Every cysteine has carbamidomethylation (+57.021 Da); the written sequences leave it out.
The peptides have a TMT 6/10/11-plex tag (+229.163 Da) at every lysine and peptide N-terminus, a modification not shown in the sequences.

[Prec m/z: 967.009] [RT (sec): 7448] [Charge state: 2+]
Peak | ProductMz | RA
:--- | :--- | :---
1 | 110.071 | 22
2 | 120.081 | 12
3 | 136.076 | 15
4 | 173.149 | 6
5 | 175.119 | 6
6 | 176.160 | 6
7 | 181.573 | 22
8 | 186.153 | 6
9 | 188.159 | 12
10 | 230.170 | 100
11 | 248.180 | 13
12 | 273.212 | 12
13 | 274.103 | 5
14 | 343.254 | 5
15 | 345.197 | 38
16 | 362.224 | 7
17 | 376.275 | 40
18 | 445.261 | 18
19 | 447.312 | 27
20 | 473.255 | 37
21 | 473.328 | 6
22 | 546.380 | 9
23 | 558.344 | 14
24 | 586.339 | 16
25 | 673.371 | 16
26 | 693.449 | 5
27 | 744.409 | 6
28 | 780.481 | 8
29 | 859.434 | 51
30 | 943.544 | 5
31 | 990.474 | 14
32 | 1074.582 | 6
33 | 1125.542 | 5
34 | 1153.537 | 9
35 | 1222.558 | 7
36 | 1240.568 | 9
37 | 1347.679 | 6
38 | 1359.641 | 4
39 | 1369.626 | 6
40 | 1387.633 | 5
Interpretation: DQLSADMYSFVAK (confident, 99%)
Calculated mass: 1932.0068 Da | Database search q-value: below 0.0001 | Protein match: Rho GTPase-activating protein 44 (Arhgap44, Q5SSM3) | Protein positions: 195-207 | Organism: Mus musculus | Neutral mass: 1932.003 Da | Stretches of unproven order: none
Labelled peaks:
230.170 → whole tag
859.434 → b6
376.275 → y1
345.197 → b1
473.255 → b2
447.312 → y2
445.261 → a2
586.339 → b3
673.371 → b4
136.076 → imm. Y
990.474 → b7
558.344 → a3
120.081 → imm. F
1240.568 → b9
546.380 → y3
1153.537 → b8
780.481 → y5
1222.558 → b9-18
1074.582 → y7
744.409 → b5
1369.626 → b10-18
1347.679 → y10
1125.542 → a8
693.449 → y4
943.544 → y6
1387.633 → b10
274.103 → int(SAD)
1359.641 → a10

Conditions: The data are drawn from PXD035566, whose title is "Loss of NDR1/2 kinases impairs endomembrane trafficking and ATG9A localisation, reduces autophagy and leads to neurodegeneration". Sample species: Mus musculus. The sample: strain: C57BL/6J background; material: hippocampus; time: postnatal day 20; extract: total proteome (phospho-enrichment flow-through), high-pH reversed-phase fraction; tmt mix: 5 control and 5 Ndr1/2 double knockout hippocampi; fraction: high-pH fraction 4. Digestion: trypsin. For these measurements the instrument was Orbitrap Eclipse and fragmentation was done by HCD.